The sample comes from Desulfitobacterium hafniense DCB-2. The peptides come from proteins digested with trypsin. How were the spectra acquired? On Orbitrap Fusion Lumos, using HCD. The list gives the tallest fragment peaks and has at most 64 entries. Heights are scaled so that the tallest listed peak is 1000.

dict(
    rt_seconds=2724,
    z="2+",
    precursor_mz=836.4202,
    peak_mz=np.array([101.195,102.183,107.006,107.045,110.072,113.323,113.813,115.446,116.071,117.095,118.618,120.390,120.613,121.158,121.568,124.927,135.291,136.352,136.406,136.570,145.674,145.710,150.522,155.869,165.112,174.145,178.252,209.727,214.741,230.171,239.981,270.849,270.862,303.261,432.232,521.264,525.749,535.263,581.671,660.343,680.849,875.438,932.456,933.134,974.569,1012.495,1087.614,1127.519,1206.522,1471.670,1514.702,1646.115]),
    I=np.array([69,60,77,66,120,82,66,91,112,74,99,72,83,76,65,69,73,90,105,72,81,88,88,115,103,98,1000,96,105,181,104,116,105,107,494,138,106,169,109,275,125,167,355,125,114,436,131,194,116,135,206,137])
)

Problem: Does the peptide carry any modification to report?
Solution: Yes, as follows: a TMT 6/10/11-plex tag on the N-terminus.

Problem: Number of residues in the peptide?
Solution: It contains 13 residues.

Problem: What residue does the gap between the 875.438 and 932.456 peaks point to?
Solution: Between the peaks lies a gap of 57.018, matching glycine (G), for which the residue mass is 57.021.

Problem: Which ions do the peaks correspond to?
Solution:
1012.495 y9
1127.519 y10
432.232 b2
660.343 b4
875.438 b6
932.456 b7
535.263 b8++
110.072 imm(H)
230.171 cleaved tag

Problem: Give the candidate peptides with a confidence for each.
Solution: [+229.1629]-SDIDTNGHVNNTR (0.99)

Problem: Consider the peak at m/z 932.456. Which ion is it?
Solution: The signal at m/z 932.456 corresponds to b7, namely the first 7 residues (SDIDTNG), charge 1+.

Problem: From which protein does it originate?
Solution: Acyl-ACP thioesterase (Dhaf_3168, B8G1D8), residues 162 to 174.

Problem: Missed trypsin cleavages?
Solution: No missed cleavages.

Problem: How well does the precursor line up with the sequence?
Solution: The expected m/z is 836.4160, making the error +5.0 ppm.